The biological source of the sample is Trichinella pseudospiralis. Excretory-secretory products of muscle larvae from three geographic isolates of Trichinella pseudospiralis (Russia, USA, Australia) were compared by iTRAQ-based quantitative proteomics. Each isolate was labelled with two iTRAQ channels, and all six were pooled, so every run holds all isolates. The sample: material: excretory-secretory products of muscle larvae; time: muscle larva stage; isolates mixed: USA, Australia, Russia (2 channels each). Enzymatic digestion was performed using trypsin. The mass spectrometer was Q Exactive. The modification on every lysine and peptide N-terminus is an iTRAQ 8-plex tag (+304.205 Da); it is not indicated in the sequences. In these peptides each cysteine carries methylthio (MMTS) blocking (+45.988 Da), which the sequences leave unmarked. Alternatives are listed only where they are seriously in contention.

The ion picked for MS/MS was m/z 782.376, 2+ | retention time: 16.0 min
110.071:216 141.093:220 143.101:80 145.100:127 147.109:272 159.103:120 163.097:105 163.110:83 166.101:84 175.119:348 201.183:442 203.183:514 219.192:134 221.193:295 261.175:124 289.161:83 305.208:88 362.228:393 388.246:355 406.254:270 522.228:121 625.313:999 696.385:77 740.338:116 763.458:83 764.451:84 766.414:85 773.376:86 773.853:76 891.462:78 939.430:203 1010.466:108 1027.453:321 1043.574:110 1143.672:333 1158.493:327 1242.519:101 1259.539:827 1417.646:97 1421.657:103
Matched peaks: 175.119 = y_1 +R, 289.161 = y_2 +N, 625.313 = y_5 +AHQ, 740.338 = y_6 +D, 1027.453 = y_9 +SAE, 1158.493 = y_10 +M, 406.254 = b_1 +T, 939.430 = b_6, 1010.466 = b_7 +A, 773.376 = p-H2O^2+, 773.853 = p-NH3^2+, 110.071 = Imm-H, 305.208 = tag ion
Leading candidate: TMSAEDAHQNR (prob. 0.99)
Modifications: only the fixed ones; Elemental formula: C55[13C]7H102N21[15N]O23S; Matched intensity: 37%; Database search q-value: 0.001